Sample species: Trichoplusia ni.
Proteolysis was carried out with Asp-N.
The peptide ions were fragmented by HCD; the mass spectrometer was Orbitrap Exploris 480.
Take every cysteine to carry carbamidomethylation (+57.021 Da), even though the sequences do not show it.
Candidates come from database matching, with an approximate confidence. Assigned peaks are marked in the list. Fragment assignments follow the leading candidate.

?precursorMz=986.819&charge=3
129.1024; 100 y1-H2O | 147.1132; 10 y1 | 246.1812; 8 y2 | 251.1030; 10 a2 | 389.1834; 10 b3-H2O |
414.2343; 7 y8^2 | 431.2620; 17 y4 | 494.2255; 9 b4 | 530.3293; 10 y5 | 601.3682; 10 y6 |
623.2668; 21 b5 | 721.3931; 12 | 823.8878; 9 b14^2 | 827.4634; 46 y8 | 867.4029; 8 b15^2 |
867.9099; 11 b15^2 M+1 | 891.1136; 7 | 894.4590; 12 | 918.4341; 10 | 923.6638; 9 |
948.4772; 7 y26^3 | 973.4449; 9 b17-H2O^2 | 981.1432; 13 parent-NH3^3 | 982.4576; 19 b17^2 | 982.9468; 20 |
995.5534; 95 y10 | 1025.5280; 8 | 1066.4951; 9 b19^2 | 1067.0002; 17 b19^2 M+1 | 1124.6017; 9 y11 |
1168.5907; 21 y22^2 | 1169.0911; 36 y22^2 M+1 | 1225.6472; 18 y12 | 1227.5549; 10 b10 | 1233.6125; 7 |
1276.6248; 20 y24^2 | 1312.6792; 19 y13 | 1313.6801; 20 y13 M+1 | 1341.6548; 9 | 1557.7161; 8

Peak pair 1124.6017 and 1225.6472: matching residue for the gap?
The gap is 101.0455, which matches threonine (T), residue mass 101.0477.

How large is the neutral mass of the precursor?
The m/z less the proton mass (1.00728), all multiplied by 3, is 2957.435 Da.

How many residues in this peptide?
Residue count: 27.

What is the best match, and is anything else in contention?
DYKSEPYKSESGFKSTEPAPEAVGQVK (confidence 0.99)